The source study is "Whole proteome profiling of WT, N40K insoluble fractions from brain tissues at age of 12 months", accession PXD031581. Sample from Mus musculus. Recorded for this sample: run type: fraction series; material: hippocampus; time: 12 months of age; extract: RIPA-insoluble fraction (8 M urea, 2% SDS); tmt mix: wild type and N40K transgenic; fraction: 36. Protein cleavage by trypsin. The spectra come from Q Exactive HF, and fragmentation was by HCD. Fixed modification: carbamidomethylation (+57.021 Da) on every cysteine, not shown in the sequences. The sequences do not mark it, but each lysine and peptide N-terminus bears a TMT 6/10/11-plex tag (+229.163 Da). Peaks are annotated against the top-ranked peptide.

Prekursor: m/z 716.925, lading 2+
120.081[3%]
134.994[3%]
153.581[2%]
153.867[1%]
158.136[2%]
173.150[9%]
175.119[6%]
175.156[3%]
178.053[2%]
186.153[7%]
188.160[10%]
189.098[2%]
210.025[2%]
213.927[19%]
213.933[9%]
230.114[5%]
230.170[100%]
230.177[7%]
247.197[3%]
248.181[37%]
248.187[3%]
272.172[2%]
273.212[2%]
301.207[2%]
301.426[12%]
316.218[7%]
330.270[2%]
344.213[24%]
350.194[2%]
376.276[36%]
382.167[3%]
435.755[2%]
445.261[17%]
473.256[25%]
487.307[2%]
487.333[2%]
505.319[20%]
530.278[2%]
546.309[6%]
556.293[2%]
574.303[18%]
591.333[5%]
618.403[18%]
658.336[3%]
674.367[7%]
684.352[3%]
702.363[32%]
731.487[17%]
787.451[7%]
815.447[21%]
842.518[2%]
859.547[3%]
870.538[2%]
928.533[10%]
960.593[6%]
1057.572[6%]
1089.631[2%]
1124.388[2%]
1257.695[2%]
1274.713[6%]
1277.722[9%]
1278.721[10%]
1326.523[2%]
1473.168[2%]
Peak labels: 376.276 = y1 +K; 505.319 = y2 +E; 618.403 = y3 +L; 731.487 = y4 +L; 859.547 = y5 +Q; 960.593 = y6 +T; 1089.631 = y7 +E; 344.213 = b1 +N; 473.256 = b2 +E; 574.303 = b3 +T; 702.363 = b4 +Q; 815.447 = b5 +L; 928.533 = b6 +L; 1057.572 = b7 +E; 487.307 = y2-18; 842.518 = y5-17; 556.293 = b3-18; 684.352 = b4-18; 316.218 = a1; 445.261 = a2; 546.309 = a3; 674.367 = a4; 787.451 = a5; 230.114 = TQ internal; 230.170 = tag ion
Possible identities:
* NETQLLEK: 99%
Calculated mass: 1431.8339 Da; Explained intensity: 66%; Backbone bonds with an ion: 7 of 7; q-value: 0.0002; From protein: Coiled-coil domain-containing protein 39 (Ccdc39, Q9D5Y1); Species: Mus musculus; Observed mass: 1431.835 Da; Order taken from the database: none